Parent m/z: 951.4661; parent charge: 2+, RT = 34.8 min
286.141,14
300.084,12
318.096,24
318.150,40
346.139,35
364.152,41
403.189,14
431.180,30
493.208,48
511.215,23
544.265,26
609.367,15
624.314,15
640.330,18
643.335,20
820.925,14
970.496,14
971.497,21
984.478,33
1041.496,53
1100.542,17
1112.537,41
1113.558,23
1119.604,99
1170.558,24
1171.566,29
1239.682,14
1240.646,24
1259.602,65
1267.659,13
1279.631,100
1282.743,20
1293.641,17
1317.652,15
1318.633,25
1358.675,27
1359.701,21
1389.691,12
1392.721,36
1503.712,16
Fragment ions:
internal GVE	286.141
b3-H2O	300.084
b3	318.096
b4	431.180
b5	544.265
b6	643.335
y8	984.478
y9	1041.496
y10	1112.537
y11	1259.602
y12	1358.675
Best hit: DSDILVFAGPGVEYYTR, probable, 90%
Precursor mass error: -1.6 ppm
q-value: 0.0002
From protein: Adventurous gliding motility protein CglE (MXAN_4866, Q1D2U9)
Position in protein: 160-176
Organism: Myxococcus xanthus
Stretches of unproven order: D1-D3, P10-R17

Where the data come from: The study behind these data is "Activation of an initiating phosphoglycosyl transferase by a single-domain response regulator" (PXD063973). Species sampled: Myxococcus xanthus DK 1622. Sample conditions: strain: DK1622 background; material: cells. enzyme=trypsin. Spectra from Orbitrap Exploris 480, fragmentation method HCD.